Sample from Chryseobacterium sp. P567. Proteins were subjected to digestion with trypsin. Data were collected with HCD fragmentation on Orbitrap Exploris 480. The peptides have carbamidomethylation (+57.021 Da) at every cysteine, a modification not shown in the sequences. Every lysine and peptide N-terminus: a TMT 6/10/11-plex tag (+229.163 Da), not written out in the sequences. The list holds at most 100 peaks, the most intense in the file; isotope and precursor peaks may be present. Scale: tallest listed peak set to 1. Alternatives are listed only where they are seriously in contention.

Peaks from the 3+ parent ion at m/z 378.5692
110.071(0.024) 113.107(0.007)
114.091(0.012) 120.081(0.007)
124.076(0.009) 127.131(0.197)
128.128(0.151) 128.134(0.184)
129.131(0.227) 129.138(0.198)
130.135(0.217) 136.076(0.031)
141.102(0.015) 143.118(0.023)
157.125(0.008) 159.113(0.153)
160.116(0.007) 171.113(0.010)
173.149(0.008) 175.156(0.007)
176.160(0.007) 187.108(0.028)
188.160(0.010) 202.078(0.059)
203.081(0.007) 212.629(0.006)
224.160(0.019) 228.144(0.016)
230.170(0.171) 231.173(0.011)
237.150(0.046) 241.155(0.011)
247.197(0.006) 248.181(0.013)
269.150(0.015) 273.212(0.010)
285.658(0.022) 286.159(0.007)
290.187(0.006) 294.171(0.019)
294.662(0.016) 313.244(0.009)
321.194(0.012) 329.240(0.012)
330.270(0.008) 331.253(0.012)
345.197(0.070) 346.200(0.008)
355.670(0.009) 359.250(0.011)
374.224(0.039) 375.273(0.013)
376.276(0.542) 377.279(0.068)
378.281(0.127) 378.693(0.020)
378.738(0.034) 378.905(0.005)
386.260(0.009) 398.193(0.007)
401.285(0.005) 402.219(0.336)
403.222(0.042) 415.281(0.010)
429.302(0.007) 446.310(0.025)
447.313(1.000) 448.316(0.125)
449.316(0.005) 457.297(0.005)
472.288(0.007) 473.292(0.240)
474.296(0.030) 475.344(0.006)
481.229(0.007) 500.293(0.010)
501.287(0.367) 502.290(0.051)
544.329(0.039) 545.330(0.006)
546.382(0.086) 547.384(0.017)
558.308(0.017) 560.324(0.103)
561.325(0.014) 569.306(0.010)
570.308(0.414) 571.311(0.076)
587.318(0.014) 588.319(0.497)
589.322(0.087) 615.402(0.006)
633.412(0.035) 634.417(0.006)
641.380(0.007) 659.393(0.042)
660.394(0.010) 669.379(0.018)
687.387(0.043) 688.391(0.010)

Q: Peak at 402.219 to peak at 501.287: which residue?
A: Between the peaks lies a gap of 99.068, matching valine (V), for which the residue mass is 99.068.

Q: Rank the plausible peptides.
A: DGVSVAK
P(correct): 99%

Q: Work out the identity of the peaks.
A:
ion	m/z
y2	447.313
y1	376.276
b4	588.319
b4-H2O	570.308
b3	501.287
b2	402.219
a3	473.292
reporter ion	129.131
reporter ion	130.135
reporter ion	129.138
reporter ion	127.131
reporter ion	128.134
intact tag	230.170
int. VS-CO	159.113
reporter ion	128.128
y2 13C	448.316
a4	560.324
b4 13C	589.322
y3	546.382
b4-H2O 13C	571.311
b1	345.197
y1 13C	377.279
b3 13C	502.290
b5	687.387
b2 13C	403.222
a5	659.393
a2	374.224
y4	633.412
a3 13C	474.296
int. VS	187.108
int. VA-CO	143.118
y2²⁺	224.160
b5-H2O	669.379
y3 13C	547.384
a4 13C	561.325
intact tag 13C	231.173
y1-NH3	359.250
b5 13C	688.391
a5 13C	660.394
int. VA	171.113
b1 13C	346.200
int. VS-CO 13C	160.116
y2-H2O	429.302
y4-H2O	615.402
y4 13C	634.417
y2 13C2	449.316